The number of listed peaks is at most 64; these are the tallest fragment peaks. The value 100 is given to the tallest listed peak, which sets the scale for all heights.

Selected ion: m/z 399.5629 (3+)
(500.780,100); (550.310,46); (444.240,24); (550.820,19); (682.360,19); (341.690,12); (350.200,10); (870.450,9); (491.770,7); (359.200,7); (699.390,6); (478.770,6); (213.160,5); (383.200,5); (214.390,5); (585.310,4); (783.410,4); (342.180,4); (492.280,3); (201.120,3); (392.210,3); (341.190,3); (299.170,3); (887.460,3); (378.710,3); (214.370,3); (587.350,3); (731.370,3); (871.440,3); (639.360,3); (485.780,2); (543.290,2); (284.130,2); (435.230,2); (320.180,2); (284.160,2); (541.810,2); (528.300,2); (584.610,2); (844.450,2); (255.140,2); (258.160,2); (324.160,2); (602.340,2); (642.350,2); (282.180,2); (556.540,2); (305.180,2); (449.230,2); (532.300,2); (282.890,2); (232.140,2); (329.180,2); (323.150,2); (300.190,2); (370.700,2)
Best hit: PVLSTPSRPSR (99%)
Chemical formula: C51H89N17O16; Theoretical neutral mass: 1195.6673 Da; Cleavages seen: 7 of 10; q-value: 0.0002; Protein: ATP-binding cassette sub-family D member 1 (Abcd1, D3ZHR2); Species: Rattus norvegicus; Measured neutral mass: 1195.667 Da
Interpreted peaks:
- int. VL, 213.160
- y4^2+, 258.160
- int. VLS-H2O, 282.180
- int. VLS, 300.190
- y3-H2O, 341.190
- y6-NH3^2+, 341.690
- y3-NH3, 342.180
- y6^2+, 350.200
- y3, 359.200
- y7-NH3^2+, 392.210
- y8-H2O^2+, 435.230
- y8^2+, 444.240
- y9-H2O^2+, 491.770
- y9^2+, 500.780
- y10-NH3^2+, 541.810
- y10^2+, 550.310
- y5-NH3, 585.310
- y5, 602.340
- y6-NH3, 682.360
- y6, 699.390
- y7-NH3, 783.410
- y8-NH3, 870.450
- y8, 887.460

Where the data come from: The analysed material came from Rattus norvegicus. Digestion protease: trypsin. The instrument was Q Exactive HF-X.